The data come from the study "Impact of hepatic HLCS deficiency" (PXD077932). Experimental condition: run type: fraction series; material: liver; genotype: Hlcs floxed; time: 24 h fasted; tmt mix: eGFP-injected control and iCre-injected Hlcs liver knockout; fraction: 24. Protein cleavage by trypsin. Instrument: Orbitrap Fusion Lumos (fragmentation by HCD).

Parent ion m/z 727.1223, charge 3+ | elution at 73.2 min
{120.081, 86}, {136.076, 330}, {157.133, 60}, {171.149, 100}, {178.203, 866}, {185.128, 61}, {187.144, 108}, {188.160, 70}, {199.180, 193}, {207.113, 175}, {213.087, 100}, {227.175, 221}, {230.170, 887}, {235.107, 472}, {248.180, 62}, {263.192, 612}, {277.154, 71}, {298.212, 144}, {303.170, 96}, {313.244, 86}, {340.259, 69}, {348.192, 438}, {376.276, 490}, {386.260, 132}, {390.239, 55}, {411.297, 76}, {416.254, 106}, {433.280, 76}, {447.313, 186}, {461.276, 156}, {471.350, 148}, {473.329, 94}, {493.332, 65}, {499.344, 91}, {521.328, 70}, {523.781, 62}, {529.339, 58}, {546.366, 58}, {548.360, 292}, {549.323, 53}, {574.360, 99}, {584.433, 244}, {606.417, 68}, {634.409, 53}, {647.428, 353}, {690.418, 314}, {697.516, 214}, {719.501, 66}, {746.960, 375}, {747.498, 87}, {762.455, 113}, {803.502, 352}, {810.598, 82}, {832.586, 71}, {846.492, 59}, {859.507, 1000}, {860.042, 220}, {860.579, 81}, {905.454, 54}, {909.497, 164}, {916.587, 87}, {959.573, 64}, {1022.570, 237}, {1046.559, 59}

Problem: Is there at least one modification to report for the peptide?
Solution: Yes, the peptide carries a TMT 6/10/11-plex tag on K8 and a TMT 6/10/11-plex tag on K15.

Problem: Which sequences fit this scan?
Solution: YALLLLLK[+229.1629]YPDVTAK[+229.1629]
Posterior probability: 99%
Not ruled out: nothing close

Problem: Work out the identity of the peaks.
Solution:
| m/z | ion |
|---|---|
| 136.076 | immonium Y |
| 157.133 | int. AL-CO |
| 185.128 | int. AL |
| 199.180 | int. LL-CO |
| 207.113 | a2 |
| 213.087 | int. PD |
| 227.175 | int. LL |
| 230.170 | tag ion |
| 235.107 | b2 |
| 298.212 | int. ALL |
| 340.259 | int. LLL |
| 348.192 | b3 |
| 376.276 | y1 |
| 411.297 | int. ALLL |
| 433.280 | a4 |
| 447.313 | y2 |
| 461.276 | b4 |
| 471.350 | int. LK[+229.1629] |
| 493.332 | int. K[+229.1629]Y-CO |
| 521.328 | int. K[+229.1629]Y |
| 546.366 | a5 |
| 548.360 | y3 |
| 574.360 | b5 |
| 584.433 | int. LLK[+229.1629] |
| 634.409 | int. LK[+229.1629]Y |
| 647.428 | y4 |
| 690.418 | y8++ |
| 697.516 | int. LLLK[+229.1629] |
| 746.960 | y9++ |
| 747.498 | int. LLK[+229.1629]Y |
| 762.455 | y5 |
| 803.502 | y10++ |
| 859.507 | y6 |
| 860.042 | y11++ |
| 916.587 | y12++ |
| 1022.570 | y7 |

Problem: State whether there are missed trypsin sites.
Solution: Count: 1. Location: after K8.

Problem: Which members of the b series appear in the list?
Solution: b2, b3, b4 and b5.